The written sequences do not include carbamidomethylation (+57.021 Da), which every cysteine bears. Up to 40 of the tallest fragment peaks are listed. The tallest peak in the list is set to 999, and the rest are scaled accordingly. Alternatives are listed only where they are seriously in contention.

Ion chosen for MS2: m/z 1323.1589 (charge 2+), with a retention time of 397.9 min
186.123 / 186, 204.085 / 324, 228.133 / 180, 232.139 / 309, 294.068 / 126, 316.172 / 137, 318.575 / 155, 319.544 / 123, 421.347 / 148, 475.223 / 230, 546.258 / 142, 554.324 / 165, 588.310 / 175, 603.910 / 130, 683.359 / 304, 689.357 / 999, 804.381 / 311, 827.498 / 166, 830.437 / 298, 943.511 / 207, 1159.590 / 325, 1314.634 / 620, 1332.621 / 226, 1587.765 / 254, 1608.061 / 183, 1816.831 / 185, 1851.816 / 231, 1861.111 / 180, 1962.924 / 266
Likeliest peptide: VGKPTAEFLDQQGDEILDTLNEGR, 0.90
PTMs: none
Molecular formula: C113H181N31O42
Calculated monoisotopic mass: 2644.2980 Da
Share of listed intensity explained: 66%
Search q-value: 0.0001
Source protein: ATP synthase subunit b (TRIADDRAFT_63741, B3RRP7)
Residues: 112-135
Measured neutral mass: 2644.303 Da
Peak annotations: 186.123 internal GK | 228.133 internal LN | 232.139 y2 | 475.223 y4 | 554.324 b6 | 588.310 y5 | 683.359 b7 | 689.357 y6 | 804.381 y7 | 830.437 b8 | 943.511 b9 | 1159.590 y10 | 1314.634 prec-NH3 2+ | 1587.765 y14 | 1962.924 y17

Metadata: Source organism: Trichoplax sp. H2. Recorded for this sample: material: whole animals. Digested with trypsin. The spectra come from Q Exactive, and fragmentation was by HCD.